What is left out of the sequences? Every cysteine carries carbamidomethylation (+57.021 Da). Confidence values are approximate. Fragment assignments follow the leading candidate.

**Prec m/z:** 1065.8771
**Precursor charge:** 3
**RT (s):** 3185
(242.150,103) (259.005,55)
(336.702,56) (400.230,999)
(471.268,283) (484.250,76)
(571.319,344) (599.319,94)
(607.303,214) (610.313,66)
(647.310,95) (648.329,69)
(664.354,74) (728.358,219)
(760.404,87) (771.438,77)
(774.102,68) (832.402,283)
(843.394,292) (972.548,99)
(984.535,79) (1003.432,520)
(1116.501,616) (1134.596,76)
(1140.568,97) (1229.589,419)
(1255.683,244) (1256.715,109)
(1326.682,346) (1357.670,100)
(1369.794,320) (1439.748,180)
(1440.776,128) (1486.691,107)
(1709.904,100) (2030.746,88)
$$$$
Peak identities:
y3 +PQR 400.230
y4 +A 471.268
y5 +Q 599.319
y6 +E 728.358
y7 +D 843.394
y8 +C 1003.432
y9 +L 1116.501
y10 +L 1229.589
y11 +Q 1357.670
b7 832.402
b11++ 607.303
b12 +L 1326.682
b13 +I 1439.748
b16 +QAA 1709.904
int IQ 242.150
Candidate: FLSAFHEPQVGLIQAAQQLLCDEQAPQR as its M+1 isotope, 0.90
Modifications: only the fixed ones
Molecular formula: C141H220N40O43S
Calculated monoisotopic mass: 3193.5979 Da
Bond coverage: 14 of 27
Source protein: DNA fragmentation factor subunit beta (DFFB, O76075)
Residues: 88-115
Species: Homo sapiens
Neutral mass: 3194.609 Da (M+1 peak)
Stretches of unproven order: F1-E7, P8-G11, Q14-A16, P26-R28

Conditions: Sample: Homo sapiens. Sample details: run type: fraction series; strain: MHCC97H; material: cells; health: hepatocellular carcinoma; method: Q Exactive, data-dependent LC-MS/MS; fraction: fraction 19. Tandem mass spectra were obtained by HCD.